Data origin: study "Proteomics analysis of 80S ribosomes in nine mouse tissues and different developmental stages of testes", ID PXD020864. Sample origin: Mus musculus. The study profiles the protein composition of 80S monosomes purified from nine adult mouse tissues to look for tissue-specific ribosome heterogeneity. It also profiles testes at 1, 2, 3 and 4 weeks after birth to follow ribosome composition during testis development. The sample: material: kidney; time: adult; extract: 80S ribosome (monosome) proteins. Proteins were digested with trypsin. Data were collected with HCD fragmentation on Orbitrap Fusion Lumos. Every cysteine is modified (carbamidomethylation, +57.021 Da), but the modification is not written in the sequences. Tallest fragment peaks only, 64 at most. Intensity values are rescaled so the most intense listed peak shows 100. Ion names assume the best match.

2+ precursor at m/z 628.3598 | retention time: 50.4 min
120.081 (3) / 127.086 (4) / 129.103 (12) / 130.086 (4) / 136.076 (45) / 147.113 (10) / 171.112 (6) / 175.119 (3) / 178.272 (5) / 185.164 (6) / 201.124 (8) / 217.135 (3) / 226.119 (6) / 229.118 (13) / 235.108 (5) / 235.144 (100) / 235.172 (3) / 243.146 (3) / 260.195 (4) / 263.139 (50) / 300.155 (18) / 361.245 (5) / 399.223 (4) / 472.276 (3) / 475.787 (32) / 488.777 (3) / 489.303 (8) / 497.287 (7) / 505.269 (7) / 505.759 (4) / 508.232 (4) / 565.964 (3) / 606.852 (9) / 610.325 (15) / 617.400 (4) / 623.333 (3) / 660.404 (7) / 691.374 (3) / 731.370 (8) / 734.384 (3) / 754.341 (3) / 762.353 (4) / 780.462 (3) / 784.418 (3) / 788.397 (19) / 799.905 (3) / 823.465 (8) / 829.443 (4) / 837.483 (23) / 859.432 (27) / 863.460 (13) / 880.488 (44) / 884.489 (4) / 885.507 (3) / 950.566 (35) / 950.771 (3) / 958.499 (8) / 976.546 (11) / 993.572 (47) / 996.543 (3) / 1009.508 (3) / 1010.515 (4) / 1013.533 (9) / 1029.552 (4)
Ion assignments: 147.113 = y1, 260.195 = y2, 361.245 = y3, 489.303 = y4, 660.404 = y5, 823.465 = y6, 880.488 = y7, 993.572 = y8, 497.287 = y8(2+), 263.139 = b2, 129.103 = y1-H2O, 130.086 = y1-NH3, 472.276 = y4-NH3, 863.460 = y7-NH3, 976.546 = y8-NH3, 488.777 = y8-NH3(2+), 235.144 = a2, 171.112 = internal-LG, 136.076 = Y immonium
Top hit: YVLGYK[+43.0058]QTLK - very likely, 90%
Chemical formula: C59H94N14O16
Theoretical neutral mass: 1254.6972 Da
Precursor mass error: +6.2 ppm
Explained intensity: 53%
Bond coverage: 8 of 9
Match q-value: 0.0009
Taxon: Mus musculus
Observed mass: 1254.705 Da